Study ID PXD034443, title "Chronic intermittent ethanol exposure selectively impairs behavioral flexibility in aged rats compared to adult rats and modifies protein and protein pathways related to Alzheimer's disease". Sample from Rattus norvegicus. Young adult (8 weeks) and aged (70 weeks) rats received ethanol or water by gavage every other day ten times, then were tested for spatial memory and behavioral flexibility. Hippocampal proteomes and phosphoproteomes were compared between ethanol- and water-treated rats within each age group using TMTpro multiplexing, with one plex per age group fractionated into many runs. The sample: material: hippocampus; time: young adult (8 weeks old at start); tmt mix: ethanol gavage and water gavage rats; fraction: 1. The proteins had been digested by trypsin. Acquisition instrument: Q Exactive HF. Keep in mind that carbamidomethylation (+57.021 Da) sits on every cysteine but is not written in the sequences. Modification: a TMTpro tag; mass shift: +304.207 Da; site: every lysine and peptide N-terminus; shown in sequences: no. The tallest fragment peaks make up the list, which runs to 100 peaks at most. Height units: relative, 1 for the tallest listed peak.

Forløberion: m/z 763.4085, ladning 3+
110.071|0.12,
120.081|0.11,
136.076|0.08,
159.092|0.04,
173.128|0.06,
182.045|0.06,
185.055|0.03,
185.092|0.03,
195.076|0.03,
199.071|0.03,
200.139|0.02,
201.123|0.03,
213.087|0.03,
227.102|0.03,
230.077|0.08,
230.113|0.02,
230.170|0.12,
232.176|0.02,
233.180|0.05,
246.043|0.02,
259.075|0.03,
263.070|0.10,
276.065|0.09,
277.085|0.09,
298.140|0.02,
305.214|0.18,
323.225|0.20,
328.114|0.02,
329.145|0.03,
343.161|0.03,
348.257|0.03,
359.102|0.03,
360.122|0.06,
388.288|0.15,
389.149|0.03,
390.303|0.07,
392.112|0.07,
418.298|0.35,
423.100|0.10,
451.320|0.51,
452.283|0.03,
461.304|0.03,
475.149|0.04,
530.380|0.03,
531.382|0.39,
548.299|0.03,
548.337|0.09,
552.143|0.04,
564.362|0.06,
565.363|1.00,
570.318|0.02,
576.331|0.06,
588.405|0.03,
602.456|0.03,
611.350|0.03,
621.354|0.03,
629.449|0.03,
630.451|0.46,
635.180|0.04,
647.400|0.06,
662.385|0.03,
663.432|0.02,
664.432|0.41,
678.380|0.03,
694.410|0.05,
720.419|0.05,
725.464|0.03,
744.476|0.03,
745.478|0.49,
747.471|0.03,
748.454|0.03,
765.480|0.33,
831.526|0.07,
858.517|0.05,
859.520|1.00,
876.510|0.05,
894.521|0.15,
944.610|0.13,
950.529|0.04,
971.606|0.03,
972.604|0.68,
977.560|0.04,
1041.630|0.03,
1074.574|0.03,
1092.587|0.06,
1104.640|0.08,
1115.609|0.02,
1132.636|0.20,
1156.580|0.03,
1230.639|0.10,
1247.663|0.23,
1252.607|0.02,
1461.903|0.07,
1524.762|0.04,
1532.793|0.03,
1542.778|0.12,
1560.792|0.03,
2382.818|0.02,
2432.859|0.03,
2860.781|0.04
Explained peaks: y(1) +K = 451.320 | y(2) +N = 565.363 | y(3) +V = 664.432 | y(4) +T = 765.480 | y(5) +E = 894.521 | y(7) +DM[+15.9949] = 1156.580 | b(1) +I = 418.298 | b(2) +L = 531.382 | b(3) +V = 630.451 | b(4) +D = 745.478 | b(5) +N = 859.520 | b(6) +L = 972.604 | b(7) +C = 1132.636 | b(8) +D = 1247.663 | y(2)-17 = 548.337 | y(3)-17 = 647.400 | y(4)-18 = 747.471 | y(4)-17 = 748.454 | y(5)-18 = 876.510 | y(6)-64 = 977.560 | y(7)-64 = 1092.587 | b(7)-17 = 1115.609 | b(8)-17 = 1230.639 | b(11)-64 = 1560.792 | a(1) = 390.303 | a(3) = 602.456 | a(5) = 831.526 | a(6) = 944.610 | a(7) = 1104.640 | int. TV-28 = 173.128 | int. TV = 201.123 | int. DN = 230.077 | int. M[+15.9949]E-18 = 259.075 | int. DM[+15.9949] = 263.070 | int. CD = 276.065 | int. M[+15.9949]E = 277.085 | int. VDN = 329.145 | int. DNL = 343.161 | int. LCD = 389.149 | int. DM[+15.9949]E = 392.112 | int. CDM[+15.9949] = 423.100 | int. CDM[+15.9949]E = 552.143 | whole tag = 305.214
Putative peptide: ILVDNLCDM[+15.9949]ETVNK (very strong, 99%)
Molecular formula: C85[13C]14H168N20[15N]4O32S2
Monoisotopic mass: 2287.2049 Da
Error: -0.5 ppm
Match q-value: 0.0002
Taxon: Rattus norvegicus